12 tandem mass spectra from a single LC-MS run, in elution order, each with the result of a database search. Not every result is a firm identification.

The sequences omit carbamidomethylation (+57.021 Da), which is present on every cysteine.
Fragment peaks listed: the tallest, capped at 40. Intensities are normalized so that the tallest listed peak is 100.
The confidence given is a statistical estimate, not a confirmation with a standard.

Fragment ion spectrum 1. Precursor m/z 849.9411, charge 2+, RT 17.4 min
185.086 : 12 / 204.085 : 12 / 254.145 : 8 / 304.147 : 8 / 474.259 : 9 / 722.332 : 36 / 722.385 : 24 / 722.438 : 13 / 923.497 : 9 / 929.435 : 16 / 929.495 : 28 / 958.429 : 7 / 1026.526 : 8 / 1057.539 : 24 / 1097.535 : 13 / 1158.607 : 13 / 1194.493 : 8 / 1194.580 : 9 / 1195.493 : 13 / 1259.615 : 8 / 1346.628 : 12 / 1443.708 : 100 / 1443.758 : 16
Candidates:
* VGVPSTTQQQAQAVER | very likely, 90%
Precursor mass error: -1.2 ppm; Measured neutral mass: 1697.868 Da
Labelled peaks:
185.086 : 12 = unassigned / 204.085 : 12 = unassigned / 254.145 : 8 = unassigned / 304.147 : 8 = unassigned / 474.259 : 9 = y4 / 722.332 : 36 = unassigned / 722.385 : 24 = unassigned / 722.438 : 13 = unassigned / 923.497 : 9 = unassigned / 929.435 : 16 = unassigned / 929.495 : 28 = y8 / 958.429 : 7 = unassigned / 1026.526 : 8 = b10 / 1057.539 : 24 = y9 / 1097.535 : 13 = unassigned / 1158.607 : 13 = y10 / 1194.493 : 8 = unassigned / 1194.580 : 9 = unassigned / 1195.493 : 13 = unassigned / 1259.615 : 8 = y11 / 1346.628 : 12 = unassigned / 1443.708 : 100 = y13 / 1443.758 : 16 = unassigned

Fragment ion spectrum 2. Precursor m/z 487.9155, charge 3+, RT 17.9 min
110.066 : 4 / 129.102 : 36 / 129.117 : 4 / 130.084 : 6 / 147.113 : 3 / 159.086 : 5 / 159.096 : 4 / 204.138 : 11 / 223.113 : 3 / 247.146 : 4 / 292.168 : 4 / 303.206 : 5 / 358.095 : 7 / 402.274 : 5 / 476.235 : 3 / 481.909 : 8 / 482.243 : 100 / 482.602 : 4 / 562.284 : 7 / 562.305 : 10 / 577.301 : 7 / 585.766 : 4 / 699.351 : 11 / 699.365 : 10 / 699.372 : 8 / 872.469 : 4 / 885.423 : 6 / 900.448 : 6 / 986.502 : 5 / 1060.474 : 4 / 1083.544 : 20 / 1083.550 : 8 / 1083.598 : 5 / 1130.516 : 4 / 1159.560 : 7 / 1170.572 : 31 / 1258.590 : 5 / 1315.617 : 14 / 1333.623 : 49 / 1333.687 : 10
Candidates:
* KYSPTWHCVVGK | near certain, 99%
Precursor mass error: +0.8 ppm; Measured neutral mass: 1460.725 Da
Labelled peaks:
110.066 : 4 = unassigned / 129.102 : 36 = y1-H2O / 129.117 : 4 = unassigned / 130.084 : 6 = y1-NH3 / 147.113 : 3 = y1 / 159.086 : 5 = unassigned / 159.096 : 4 = unassigned / 204.138 : 11 = y2 / 223.113 : 3 = unassigned / 247.146 : 4 = unassigned / 292.168 : 4 = b2 / 303.206 : 5 = y3 / 358.095 : 7 = unassigned / 402.274 : 5 = y4 / 476.235 : 3 = unassigned / 481.909 : 8 = parent-H2O^3 / 482.243 : 100 = parent-NH3^3 / 482.602 : 4 = unassigned / 562.284 : 7 = unassigned / 562.305 : 10 = y5 / 577.301 : 7 = b5 / 585.766 : 4 = unassigned / 699.351 : 11 = unassigned / 699.365 : 10 = y6 / 699.372 : 8 = unassigned / 872.469 : 4 = unassigned / 885.423 : 6 = y7 / 900.448 : 6 = b7 / 986.502 : 5 = y8 / 1060.474 : 4 = b8 / 1083.544 : 20 = y9 / 1083.550 : 8 = unassigned / 1083.598 : 5 = unassigned / 1130.516 : 4 = unassigned / 1159.560 : 7 = b9 / 1170.572 : 31 = y10 / 1258.590 : 5 = b10 / 1315.617 : 14 = b11 / 1333.623 : 49 = y11 / 1333.687 : 10 = unassigned

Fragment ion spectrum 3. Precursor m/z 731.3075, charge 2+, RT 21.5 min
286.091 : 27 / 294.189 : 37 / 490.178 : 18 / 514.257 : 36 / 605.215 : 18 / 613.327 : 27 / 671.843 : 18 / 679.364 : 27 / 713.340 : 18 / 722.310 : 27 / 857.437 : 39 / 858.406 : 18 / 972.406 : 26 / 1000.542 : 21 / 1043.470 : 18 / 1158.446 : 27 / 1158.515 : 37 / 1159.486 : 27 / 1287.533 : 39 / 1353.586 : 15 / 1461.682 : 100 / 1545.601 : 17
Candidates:
* SSEDADDEVGYFK | near certain, 99%
Precursor mass error: +4.2 ppm; Measured neutral mass: 1460.600 Da
Labelled peaks:
286.091 : 27 = unassigned / 294.189 : 37 = unassigned / 490.178 : 18 = b5 / 514.257 : 36 = y4 / 605.215 : 18 = b6 / 613.327 : 27 = y5 / 671.843 : 18 = unassigned / 679.364 : 27 = unassigned / 713.340 : 18 = unassigned / 722.310 : 27 = parent-H2O^2 / 857.437 : 39 = unassigned / 858.406 : 18 = unassigned / 972.406 : 26 = unassigned / 1000.542 : 21 = unassigned / 1043.470 : 18 = y9 / 1158.446 : 27 = unassigned / 1158.515 : 37 = y10 / 1159.486 : 27 = unassigned / 1287.533 : 39 = y11 / 1353.586 : 15 = unassigned / 1461.682 : 100 = unassigned / 1545.601 : 17 = unassigned

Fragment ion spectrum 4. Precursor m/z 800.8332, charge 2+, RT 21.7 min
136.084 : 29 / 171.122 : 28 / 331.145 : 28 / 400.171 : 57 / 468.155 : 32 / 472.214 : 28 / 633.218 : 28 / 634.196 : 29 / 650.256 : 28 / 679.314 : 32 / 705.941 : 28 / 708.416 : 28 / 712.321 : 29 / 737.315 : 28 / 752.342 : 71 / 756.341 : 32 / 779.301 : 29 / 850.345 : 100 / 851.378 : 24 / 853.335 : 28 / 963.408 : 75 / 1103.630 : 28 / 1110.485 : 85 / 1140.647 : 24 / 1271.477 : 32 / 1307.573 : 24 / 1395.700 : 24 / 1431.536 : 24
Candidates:
* AVCCFLAENCNDK | near certain, 99%
Precursor mass error: +2.4 ppm; Measured neutral mass: 1599.652 Da
Labelled peaks:
136.084 : 29 = unassigned / 171.122 : 28 = unassigned / 331.145 : 28 = b3 / 400.171 : 57 = unassigned / 468.155 : 32 = unassigned / 472.214 : 28 = unassigned / 633.218 : 28 = y5-NH3 / 634.196 : 29 = unassigned / 650.256 : 28 = y5 / 679.314 : 32 = unassigned / 705.941 : 28 = unassigned / 708.416 : 28 = unassigned / 712.321 : 29 = unassigned / 737.315 : 28 = unassigned / 752.342 : 71 = unassigned / 756.341 : 32 = unassigned / 779.301 : 29 = y6 / 850.345 : 100 = y7 / 851.378 : 24 = unassigned / 853.335 : 28 = unassigned / 963.408 : 75 = y8 / 1103.630 : 28 = unassigned / 1110.485 : 85 = y9 / 1140.647 : 24 = unassigned / 1271.477 : 32 = unassigned / 1307.573 : 24 = unassigned / 1395.700 : 24 = unassigned / 1431.536 : 24 = unassigned

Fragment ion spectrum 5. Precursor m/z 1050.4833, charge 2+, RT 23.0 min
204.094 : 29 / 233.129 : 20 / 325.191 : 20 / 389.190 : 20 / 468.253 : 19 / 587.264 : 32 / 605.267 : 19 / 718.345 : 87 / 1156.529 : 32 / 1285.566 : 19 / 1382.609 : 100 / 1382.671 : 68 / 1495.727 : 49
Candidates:
* RDAFDLMAQQRSQSM(ox)GSR | toss-up, 40%
* RDAFDLM(ox)AQQRSQSMGSR | long shot, 15%
Measured neutral mass: 2098.952 Da
Labelled peaks for the first candidate:
204.094 : 29 = unassigned / 233.129 : 20 = unassigned / 325.191 : 20 = unassigned / 389.190 : 20 = unassigned / 468.253 : 19 = unassigned / 587.264 : 32 = b5-H2O / 605.267 : 19 = b5 / 718.345 : 87 = b6 / 1156.529 : 32 = unassigned / 1285.566 : 19 = unassigned / 1382.609 : 100 = y12 / 1382.671 : 68 = unassigned / 1495.727 : 49 = y13

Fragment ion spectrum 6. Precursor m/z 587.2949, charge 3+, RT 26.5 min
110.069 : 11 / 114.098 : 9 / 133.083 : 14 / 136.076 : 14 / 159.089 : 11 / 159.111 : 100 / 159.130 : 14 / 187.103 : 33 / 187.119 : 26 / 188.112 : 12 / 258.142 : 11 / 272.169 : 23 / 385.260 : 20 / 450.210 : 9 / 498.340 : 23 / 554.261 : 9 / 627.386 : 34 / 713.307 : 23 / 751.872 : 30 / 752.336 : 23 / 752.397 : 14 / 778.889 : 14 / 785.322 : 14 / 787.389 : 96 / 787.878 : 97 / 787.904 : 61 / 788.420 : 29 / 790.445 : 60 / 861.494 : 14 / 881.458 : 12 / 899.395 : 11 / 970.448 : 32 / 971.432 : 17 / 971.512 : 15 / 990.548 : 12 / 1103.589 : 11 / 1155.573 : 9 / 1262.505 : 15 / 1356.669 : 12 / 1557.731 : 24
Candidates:
* SVAFDHNQAYELLPR | near certain, 99%
Precursor mass error: -3.4 ppm; Measured neutral mass: 1758.863 Da
Labelled peaks:
110.069 : 11 = Imm-H / 114.098 : 9 = unassigned / 133.083 : 14 = unassigned / 136.076 : 14 = Imm-Y / 159.089 : 11 = unassigned / 159.111 : 100 = a2 / 159.130 : 14 = unassigned / 187.103 : 33 = unassigned / 187.119 : 26 = unassigned / 188.112 : 12 = unassigned / 258.142 : 11 = b3 / 272.169 : 23 = y2 / 385.260 : 20 = y3 / 450.210 : 9 = b8^2 / 498.340 : 23 = y4 / 554.261 : 9 = unassigned / 627.386 : 34 = y5 / 713.307 : 23 = unassigned / 751.872 : 30 = y12^2 / 752.336 : 23 = unassigned / 752.397 : 14 = unassigned / 778.889 : 14 = y13-NH3^2 / 785.322 : 14 = unassigned / 787.389 : 96 = y13^2 / 787.878 : 97 = unassigned / 787.904 : 61 = unassigned / 788.420 : 29 = unassigned / 790.445 : 60 = y6 / 861.494 : 14 = y7 / 881.458 : 12 = unassigned / 899.395 : 11 = b8 / 970.448 : 32 = b9 / 971.432 : 17 = unassigned / 971.512 : 15 = y8-H2O / 990.548 : 12 = unassigned / 1103.589 : 11 = y9 / 1155.573 : 9 = unassigned / 1262.505 : 15 = unassigned / 1356.669 : 12 = unassigned / 1557.731 : 24 = unassigned

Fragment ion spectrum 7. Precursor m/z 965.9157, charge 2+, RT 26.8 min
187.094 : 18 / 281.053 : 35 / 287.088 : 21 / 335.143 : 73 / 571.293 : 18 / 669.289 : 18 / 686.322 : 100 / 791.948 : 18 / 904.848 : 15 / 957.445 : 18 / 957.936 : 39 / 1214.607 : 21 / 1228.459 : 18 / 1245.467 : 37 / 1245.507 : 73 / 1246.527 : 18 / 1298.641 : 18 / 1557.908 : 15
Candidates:
* RDWIDGLYSCTNDCR | toss-up, 60%
Measured neutral mass: 1929.817 Da
Labelled peaks:
187.094 : 18 = unassigned / 281.053 : 35 = unassigned / 287.088 : 21 = unassigned / 335.143 : 73 = y2 / 571.293 : 18 = b4 / 669.289 : 18 = b5-NH3 / 686.322 : 100 = b5 / 791.948 : 18 = unassigned / 904.848 : 15 = unassigned / 957.445 : 18 = unassigned / 957.936 : 39 = unassigned / 1214.607 : 21 = unassigned / 1228.459 : 18 = y10-NH3 / 1245.467 : 37 = unassigned / 1245.507 : 73 = y10 / 1246.527 : 18 = unassigned / 1298.641 : 18 = unassigned / 1557.908 : 15 = unassigned

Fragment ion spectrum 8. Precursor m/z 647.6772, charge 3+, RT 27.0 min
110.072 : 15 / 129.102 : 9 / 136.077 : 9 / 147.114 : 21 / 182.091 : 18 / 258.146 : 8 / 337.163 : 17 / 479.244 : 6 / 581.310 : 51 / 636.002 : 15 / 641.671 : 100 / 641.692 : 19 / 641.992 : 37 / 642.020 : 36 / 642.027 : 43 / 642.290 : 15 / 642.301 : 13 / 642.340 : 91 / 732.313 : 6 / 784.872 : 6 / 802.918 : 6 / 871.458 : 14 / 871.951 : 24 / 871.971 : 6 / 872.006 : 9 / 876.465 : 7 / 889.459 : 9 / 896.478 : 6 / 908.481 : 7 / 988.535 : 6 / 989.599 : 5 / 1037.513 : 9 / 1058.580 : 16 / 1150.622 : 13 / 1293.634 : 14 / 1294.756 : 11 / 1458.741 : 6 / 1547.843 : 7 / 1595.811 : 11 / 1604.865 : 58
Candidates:
* QAHGIGNILEDRFTIEK | very likely, 90%
Precursor mass error: -0.9 ppm; Measured neutral mass: 1940.010 Da
Labelled peaks:
110.072 : 15 = Imm-H / 129.102 : 9 = y1-H2O / 136.077 : 9 = unassigned / 147.114 : 21 = y1 / 182.091 : 18 = b2-H2O / 258.146 : 8 = y2-H2O / 337.163 : 17 = b3 / 479.244 : 6 = unassigned / 581.310 : 51 = y15^3 / 636.002 : 15 = unassigned / 641.671 : 100 = parent-H2O^3 / 641.692 : 19 = unassigned / 641.992 : 37 = parent-NH3^3 / 642.020 : 36 = unassigned / 642.027 : 43 = unassigned / 642.290 : 15 = unassigned / 642.301 : 13 = unassigned / 642.340 : 91 = unassigned / 732.313 : 6 = unassigned / 784.872 : 6 = unassigned / 802.918 : 6 = unassigned / 871.458 : 14 = y15^2 / 871.951 : 24 = unassigned / 871.971 : 6 = unassigned / 872.006 : 9 = unassigned / 876.465 : 7 = unassigned / 889.459 : 9 = b16-NH3^2 / 896.478 : 6 = unassigned / 908.481 : 7 = y7 / 988.535 : 6 = unassigned / 989.599 : 5 = unassigned / 1037.513 : 9 = y8 / 1058.580 : 16 = unassigned / 1150.622 : 13 = y9 / 1293.634 : 14 = unassigned / 1294.756 : 11 = unassigned / 1458.741 : 6 = unassigned / 1547.843 : 7 = y13 / 1595.811 : 11 = unassigned / 1604.865 : 58 = y14

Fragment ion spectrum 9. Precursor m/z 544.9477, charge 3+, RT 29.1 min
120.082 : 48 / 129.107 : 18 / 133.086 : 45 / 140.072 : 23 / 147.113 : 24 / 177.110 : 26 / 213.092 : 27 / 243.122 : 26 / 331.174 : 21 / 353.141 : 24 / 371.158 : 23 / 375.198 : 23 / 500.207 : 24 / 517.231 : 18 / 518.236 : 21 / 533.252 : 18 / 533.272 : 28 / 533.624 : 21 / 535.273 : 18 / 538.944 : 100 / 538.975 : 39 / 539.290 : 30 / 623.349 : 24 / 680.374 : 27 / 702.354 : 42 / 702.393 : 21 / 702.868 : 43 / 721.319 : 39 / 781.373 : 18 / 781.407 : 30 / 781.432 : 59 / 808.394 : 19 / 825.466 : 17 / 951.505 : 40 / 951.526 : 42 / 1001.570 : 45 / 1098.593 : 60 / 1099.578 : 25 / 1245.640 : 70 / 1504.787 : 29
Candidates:
* QTGTFFGLTEEFKK | near certain, 99%
Precursor mass error: +1.1 ppm; Measured neutral mass: 1631.821 Da
Labelled peaks:
120.082 : 48 = Imm-F / 129.107 : 18 = unassigned / 133.086 : 45 = unassigned / 140.072 : 23 = unassigned / 147.113 : 24 = y1 / 177.110 : 26 = unassigned / 213.092 : 27 = unassigned / 243.122 : 26 = unassigned / 331.174 : 21 = unassigned / 353.141 : 24 = unassigned / 371.158 : 23 = b4-NH3 / 375.198 : 23 = unassigned / 500.207 : 24 = unassigned / 517.231 : 18 = b5-H2O / 518.236 : 21 = unassigned / 533.252 : 18 = unassigned / 533.272 : 28 = unassigned / 533.624 : 21 = unassigned / 535.273 : 18 = unassigned / 538.944 : 100 = parent-H2O^3 / 538.975 : 39 = unassigned / 539.290 : 30 = unassigned / 623.349 : 24 = unassigned / 680.374 : 27 = y5 / 702.354 : 42 = y12^2 / 702.393 : 21 = unassigned / 702.868 : 43 = unassigned / 721.319 : 39 = b7-H2O / 781.373 : 18 = unassigned / 781.407 : 30 = y6 / 781.432 : 59 = unassigned / 808.394 : 19 = unassigned / 825.466 : 17 = unassigned / 951.505 : 40 = y8 / 951.526 : 42 = unassigned / 1001.570 : 45 = unassigned / 1098.593 : 60 = y9 / 1099.578 : 25 = unassigned / 1245.640 : 70 = y10 / 1504.787 : 29 = y13

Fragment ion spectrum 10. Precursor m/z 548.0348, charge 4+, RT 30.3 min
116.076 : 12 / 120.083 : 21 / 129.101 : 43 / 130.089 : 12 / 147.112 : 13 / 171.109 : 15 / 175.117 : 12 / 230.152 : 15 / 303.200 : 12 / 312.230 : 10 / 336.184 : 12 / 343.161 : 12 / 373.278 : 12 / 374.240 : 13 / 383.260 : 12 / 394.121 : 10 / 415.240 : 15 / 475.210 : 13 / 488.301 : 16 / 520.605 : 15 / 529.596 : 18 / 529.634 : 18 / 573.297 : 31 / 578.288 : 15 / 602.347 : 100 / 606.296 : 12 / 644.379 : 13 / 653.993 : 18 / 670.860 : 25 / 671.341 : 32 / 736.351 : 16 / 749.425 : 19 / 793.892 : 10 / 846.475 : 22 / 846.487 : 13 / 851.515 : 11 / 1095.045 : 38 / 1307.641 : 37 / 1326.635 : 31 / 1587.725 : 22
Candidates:
* TKLDDYLHKDNPFNDLLK | near certain, 99%
Precursor mass error: -2.9 ppm; Measured neutral mass: 2188.110 Da
Labelled peaks:
116.076 : 12 = unassigned / 120.083 : 21 = Imm-F / 129.101 : 43 = y1-H2O / 130.089 : 12 = unassigned / 147.112 : 13 = y1 / 171.109 : 15 = unassigned / 175.117 : 12 = unassigned / 230.152 : 15 = b2 / 303.200 : 12 = unassigned / 312.230 : 10 = unassigned / 336.184 : 12 = unassigned / 343.161 : 12 = int. NDL / 373.278 : 12 = y3 / 374.240 : 13 = unassigned / 383.260 : 12 = unassigned / 394.121 : 10 = unassigned / 415.240 : 15 = unassigned / 475.210 : 13 = unassigned / 488.301 : 16 = y4 / 520.605 : 15 = unassigned / 529.596 : 18 = unassigned / 529.634 : 18 = unassigned / 573.297 : 31 = b5 / 578.288 : 15 = unassigned / 602.347 : 100 = y5 / 606.296 : 12 = b15^3 / 644.379 : 13 = unassigned / 653.993 : 18 = y16^3 / 670.860 : 25 = y11^2 / 671.341 : 32 = unassigned / 736.351 : 16 = b6 / 749.425 : 19 = y6 / 793.892 : 10 = unassigned / 846.475 : 22 = y7 / 846.487 : 13 = unassigned / 851.515 : 11 = unassigned / 1095.045 : 38 = unassigned / 1307.641 : 37 = unassigned / 1326.635 : 31 = b11-NH3 / 1587.725 : 22 = unassigned

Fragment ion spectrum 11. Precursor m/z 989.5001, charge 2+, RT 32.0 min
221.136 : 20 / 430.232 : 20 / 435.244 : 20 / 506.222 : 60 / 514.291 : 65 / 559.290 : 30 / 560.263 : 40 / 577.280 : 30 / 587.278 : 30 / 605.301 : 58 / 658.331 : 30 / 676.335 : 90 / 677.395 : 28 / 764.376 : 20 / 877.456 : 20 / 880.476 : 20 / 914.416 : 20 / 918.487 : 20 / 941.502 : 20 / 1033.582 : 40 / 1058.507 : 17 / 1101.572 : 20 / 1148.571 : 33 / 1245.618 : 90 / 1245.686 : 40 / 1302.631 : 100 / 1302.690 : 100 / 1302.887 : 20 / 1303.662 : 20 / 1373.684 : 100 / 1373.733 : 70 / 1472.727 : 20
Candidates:
* AAFTDVAGPDGVLSYPELR | very likely, 90%
Precursor mass error: +0.7 ppm; Measured neutral mass: 1976.986 Da
Labelled peaks:
221.136 : 20 = unassigned / 430.232 : 20 = unassigned / 435.244 : 20 = unassigned / 506.222 : 60 = b5 / 514.291 : 65 = y4 / 559.290 : 30 = unassigned / 560.263 : 40 = unassigned / 577.280 : 30 = unassigned / 587.278 : 30 = b6-H2O / 605.301 : 58 = b6 / 658.331 : 30 = b7-H2O / 676.335 : 90 = b7 / 677.395 : 28 = unassigned / 764.376 : 20 = unassigned / 877.456 : 20 = unassigned / 880.476 : 20 = unassigned / 914.416 : 20 = unassigned / 918.487 : 20 = y17^2 / 941.502 : 20 = unassigned / 1033.582 : 40 = y9 / 1058.507 : 17 = unassigned / 1101.572 : 20 = unassigned / 1148.571 : 33 = unassigned / 1245.618 : 90 = unassigned / 1245.686 : 40 = unassigned / 1302.631 : 100 = unassigned / 1302.690 : 100 = y12 / 1302.887 : 20 = unassigned / 1303.662 : 20 = unassigned / 1373.684 : 100 = y13 / 1373.733 : 70 = unassigned / 1472.727 : 20 = unassigned

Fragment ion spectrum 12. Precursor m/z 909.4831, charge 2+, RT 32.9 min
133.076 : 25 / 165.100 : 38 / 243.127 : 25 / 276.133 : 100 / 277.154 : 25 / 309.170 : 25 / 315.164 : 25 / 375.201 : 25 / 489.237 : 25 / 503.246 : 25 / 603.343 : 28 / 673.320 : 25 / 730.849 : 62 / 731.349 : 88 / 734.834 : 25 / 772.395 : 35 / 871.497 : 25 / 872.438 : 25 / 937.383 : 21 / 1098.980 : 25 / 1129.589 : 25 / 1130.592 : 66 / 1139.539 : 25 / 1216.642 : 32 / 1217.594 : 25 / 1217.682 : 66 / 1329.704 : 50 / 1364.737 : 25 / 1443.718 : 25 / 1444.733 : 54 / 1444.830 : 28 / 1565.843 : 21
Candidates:
* FQVNLSPSAVDTLVEAK | very likely, 90%
Precursor mass error: -3.0 ppm; Measured neutral mass: 1816.952 Da
Labelled peaks:
133.076 : 25 = unassigned / 165.100 : 38 = unassigned / 243.127 : 25 = unassigned / 276.133 : 100 = b2 / 277.154 : 25 = unassigned / 309.170 : 25 = unassigned / 315.164 : 25 = int. NLS / 375.201 : 25 = b3 / 489.237 : 25 = b4 / 503.246 : 25 = unassigned / 603.343 : 28 = unassigned / 673.320 : 25 = unassigned / 730.849 : 62 = unassigned / 731.349 : 88 = unassigned / 734.834 : 25 = unassigned / 772.395 : 35 = unassigned / 871.497 : 25 = unassigned / 872.438 : 25 = unassigned / 937.383 : 21 = unassigned / 1098.980 : 25 = unassigned / 1129.589 : 25 = y11 / 1130.592 : 66 = unassigned / 1139.539 : 25 = unassigned / 1216.642 : 32 = y12 / 1217.594 : 25 = unassigned / 1217.682 : 66 = unassigned / 1329.704 : 50 = y13 / 1364.737 : 25 = unassigned / 1443.718 : 25 = unassigned / 1444.733 : 54 = unassigned / 1444.830 : 28 = unassigned / 1565.843 : 21 = unassigned

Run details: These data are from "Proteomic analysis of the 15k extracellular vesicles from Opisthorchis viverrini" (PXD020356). The material is from Opisthorchis viverrini. The study characterises the proteome of the larger extracellular vesicles (microvesicles pelleting at 15,000 g) released by the liver fluke Opisthorchis viverrini. Vesicles were split into surface-exposed peptides, luminal cargo and membrane-associated proteins, and each fraction was analysed by LC-MS/MS. Recorded for this sample: material: extracellular vesicles pelleting at 15,000 g (microvesicles); extract: EV cargo (luminal) proteins. Cleavage enzyme: trypsin. Source instrument: TripleTOF 6600.